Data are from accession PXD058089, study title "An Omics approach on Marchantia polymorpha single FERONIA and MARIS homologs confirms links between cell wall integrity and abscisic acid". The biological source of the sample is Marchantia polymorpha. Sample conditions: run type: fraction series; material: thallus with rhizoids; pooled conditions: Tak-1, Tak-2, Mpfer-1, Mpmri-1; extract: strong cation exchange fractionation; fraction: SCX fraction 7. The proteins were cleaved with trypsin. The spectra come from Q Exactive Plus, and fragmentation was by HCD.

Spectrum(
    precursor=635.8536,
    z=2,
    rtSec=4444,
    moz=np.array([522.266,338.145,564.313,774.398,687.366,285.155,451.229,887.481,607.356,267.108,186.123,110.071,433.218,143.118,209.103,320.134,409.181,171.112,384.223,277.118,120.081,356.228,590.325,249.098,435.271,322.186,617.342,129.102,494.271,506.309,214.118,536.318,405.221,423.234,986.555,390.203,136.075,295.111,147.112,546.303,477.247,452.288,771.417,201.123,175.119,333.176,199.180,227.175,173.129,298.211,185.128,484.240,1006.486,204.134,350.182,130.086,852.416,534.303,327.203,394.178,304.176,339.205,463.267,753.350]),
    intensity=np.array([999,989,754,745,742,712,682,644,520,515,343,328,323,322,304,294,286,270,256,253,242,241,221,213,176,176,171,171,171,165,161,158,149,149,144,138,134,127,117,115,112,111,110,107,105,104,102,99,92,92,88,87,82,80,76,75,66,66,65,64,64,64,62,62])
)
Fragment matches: 129.10 (y_1-18) | 130.09 (y_1-17) | 143.12 (a_2) | 147.11 (y_1) | 171.11 (b_2) | 186.12 (y_2-18) | 204.13 (y_2) | 285.16 (b_3) | 327.20 (int(LNV)) | 333.18 (y_3) | 356.23 (a_4) | 384.22 (b_4) | 484.24 (int(PGSLE)) | 687.37 (y_7) | 774.40 (y_8) | 887.48 (y_9) | 986.56 (y_10)
Candidate peptides:
  GLNVLSPGSLEGK (almost certain, 99%)
Modifications: none
Observed mass: 1269.693 Da